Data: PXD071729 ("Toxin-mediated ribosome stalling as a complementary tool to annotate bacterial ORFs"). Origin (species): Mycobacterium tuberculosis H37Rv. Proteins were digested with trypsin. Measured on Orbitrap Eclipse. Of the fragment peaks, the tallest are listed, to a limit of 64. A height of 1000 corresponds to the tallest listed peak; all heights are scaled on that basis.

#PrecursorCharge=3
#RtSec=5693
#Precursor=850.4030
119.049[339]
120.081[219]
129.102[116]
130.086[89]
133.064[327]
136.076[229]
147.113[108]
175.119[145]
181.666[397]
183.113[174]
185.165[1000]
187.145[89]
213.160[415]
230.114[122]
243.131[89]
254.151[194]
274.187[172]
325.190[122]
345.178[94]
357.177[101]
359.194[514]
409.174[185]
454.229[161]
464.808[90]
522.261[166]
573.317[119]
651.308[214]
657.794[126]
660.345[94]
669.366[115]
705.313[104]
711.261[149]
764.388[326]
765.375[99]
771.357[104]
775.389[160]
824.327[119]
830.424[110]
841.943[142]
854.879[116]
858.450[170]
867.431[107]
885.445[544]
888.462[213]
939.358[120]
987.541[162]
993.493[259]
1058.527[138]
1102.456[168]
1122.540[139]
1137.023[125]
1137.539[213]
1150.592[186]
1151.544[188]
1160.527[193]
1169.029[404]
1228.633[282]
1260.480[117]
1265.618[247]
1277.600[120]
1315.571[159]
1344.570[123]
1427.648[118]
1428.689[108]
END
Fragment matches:
m/z 147.113: y1
m/z 409.174: y3
m/z 522.261: y4
m/z 651.308: y5
m/z 764.388: y6
m/z 993.493: y8
m/z 1122.540: y9
m/z 1169.029: y19++
m/z 213.160: b2
m/z 657.794: b11++
m/z 1427.648: b12
m/z 129.102: y1-H2O
m/z 130.086: y1-NH3
m/z 345.178: y3-CH4SO
m/z 1137.023: y19-CH4SO++
m/z 1160.527: y19-NH3++
m/z 185.165: a2
m/z 136.076: imm(Y)
Call: IVADEEEHIDYLETQLELM[+15.9949]DK (99%)
Molecular formula: C110H173N25O42S
Theoretical neutral mass: 2548.1891 Da
Error: -0.7 ppm
Backbone bonds with an ion: 9 of 20
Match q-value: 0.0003
Protein: Bacterioferritin BfrA (bfr, P9WPQ9)
Position in protein: 123-143
Protein's organism: Mycobacterium tuberculosis
Neutral mass: 2548.187 Da
Residues the ladder does not order: I1-V2, A3-Y11, T14-Q15, M19-D20
Further peaks fit a co-eluting peptide: ISAYDYVLDSTIPDK, charge 2, m/z 850.43; its peaks: y3 359.194, y7 775.389, y9 987.541, y12 1428.689